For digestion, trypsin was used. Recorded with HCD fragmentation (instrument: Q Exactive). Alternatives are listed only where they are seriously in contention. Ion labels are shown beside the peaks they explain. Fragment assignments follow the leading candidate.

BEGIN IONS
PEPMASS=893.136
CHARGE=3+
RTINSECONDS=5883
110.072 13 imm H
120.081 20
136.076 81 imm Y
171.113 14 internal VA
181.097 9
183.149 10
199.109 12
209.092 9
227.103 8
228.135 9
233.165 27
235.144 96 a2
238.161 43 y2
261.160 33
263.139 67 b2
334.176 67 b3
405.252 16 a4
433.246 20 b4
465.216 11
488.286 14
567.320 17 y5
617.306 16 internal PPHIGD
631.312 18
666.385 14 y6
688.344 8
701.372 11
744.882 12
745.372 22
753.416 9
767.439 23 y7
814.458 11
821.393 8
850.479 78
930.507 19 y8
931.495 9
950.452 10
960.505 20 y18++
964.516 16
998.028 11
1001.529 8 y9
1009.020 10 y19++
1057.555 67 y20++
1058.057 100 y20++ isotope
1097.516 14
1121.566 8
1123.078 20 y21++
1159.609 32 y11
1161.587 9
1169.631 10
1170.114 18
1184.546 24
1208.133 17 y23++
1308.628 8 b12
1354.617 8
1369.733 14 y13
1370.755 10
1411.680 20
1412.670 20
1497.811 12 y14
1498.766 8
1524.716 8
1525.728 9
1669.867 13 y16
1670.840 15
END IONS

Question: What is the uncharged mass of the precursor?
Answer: 2676.386 Da, found by subtracting 1.00728 from the m/z and multiplying the difference by 3.

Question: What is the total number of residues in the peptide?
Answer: The peptide is 25 residues long.

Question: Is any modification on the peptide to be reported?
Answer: Yes, the following: a heavy SILAC label on R25.

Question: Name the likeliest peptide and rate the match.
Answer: {"YVAVMPPHIGDQPLTGAYTVTLDGR[Label:13C(6)]": 0.90}